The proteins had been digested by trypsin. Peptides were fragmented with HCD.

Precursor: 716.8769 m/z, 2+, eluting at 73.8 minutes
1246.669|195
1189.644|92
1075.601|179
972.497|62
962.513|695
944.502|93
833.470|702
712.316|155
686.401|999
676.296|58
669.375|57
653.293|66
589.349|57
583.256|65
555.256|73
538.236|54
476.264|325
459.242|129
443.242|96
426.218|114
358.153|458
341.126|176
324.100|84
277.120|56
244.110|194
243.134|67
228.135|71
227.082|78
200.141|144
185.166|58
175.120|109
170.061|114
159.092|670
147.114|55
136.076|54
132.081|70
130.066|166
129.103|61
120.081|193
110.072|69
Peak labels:
175.12  y1 +R
476.26  y4 +PFG
589.35  y5 +L
686.40  y6 +P
833.47  y7 +F
962.51  y8 +E
1075.60  y9 +I
1189.64  y10 +N
1246.67  y11 +G
244.11  b2 +WG
358.15  b3 +N
459.24  y4-NH3
669.38  y6-NH3
944.50  y8-H2O
341.13  b3-NH3
583.26  b5-NH3
200.14  NI-CO internal
228.14  NI internal
243.13  IE internal
277.12  EF internal
120.08  imm. F
159.09  imm. W
Top hit: WGNIEFPLPFGR
Probability correct: 0.60
Not ruled out: WGNLEFPLPFGR, probability 0.25